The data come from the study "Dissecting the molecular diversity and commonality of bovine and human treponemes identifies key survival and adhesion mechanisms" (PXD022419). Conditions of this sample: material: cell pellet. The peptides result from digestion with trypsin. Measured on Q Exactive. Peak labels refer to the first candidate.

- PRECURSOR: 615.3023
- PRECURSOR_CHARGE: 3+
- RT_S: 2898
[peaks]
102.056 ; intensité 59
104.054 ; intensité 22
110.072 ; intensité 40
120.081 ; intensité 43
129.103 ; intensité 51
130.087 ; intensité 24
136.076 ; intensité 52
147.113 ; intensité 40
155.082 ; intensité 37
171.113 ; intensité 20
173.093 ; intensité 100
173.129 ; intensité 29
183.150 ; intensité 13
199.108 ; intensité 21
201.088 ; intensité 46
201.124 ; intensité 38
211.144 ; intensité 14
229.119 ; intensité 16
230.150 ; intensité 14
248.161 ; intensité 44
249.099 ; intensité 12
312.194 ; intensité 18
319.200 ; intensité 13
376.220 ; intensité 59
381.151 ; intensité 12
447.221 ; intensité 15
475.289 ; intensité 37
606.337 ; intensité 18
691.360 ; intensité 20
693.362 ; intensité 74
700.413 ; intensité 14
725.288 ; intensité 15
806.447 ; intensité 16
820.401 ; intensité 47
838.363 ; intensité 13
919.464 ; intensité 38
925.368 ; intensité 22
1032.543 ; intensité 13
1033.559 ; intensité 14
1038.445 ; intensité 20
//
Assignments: 102.056 (Imm-E), 104.054 (Imm-M), 110.072 (Imm-H), 129.103 (y1-H2O), 130.087 (y1-NH3), 147.113 (y1), 173.093 (a2), 173.129 (internal-LS-CO), 201.088 (b2), 201.124 (internal-LS), 230.150 (y2-H2O), 248.161 (y2), 319.200 (y3), 376.220 (y4), 381.151 (internal-DQH), 475.289 (y5), 693.362 (y7), 806.447 (y8), 925.368 (b8), 1038.445 (b9)
Call: AETDQHENLLSMVGATK
Chance of being right: 0.99
Modifications: none
Theoretical neutral mass: 1842.8782 Da
Error: +3.7 ppm
Intensity explained: 63%
Backbone bonds with an ion: 9 of 16
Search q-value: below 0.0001
Protein: RCK C-terminal domain-containing protein (HMPREF9195_01505, A0AA87NL42)
Location: 99-115
Precursor neutral mass: 1842.885 Da
Order not fixed by the main ion series: A1-E2, T3-N8, S11-M12
Likely also present: TPLVEALATC(cam)R (2+, m/z 615.83): 199.108 (b2), 312.194 (b3), 691.360 (y6), 820.401 (y7), 919.464 (y8)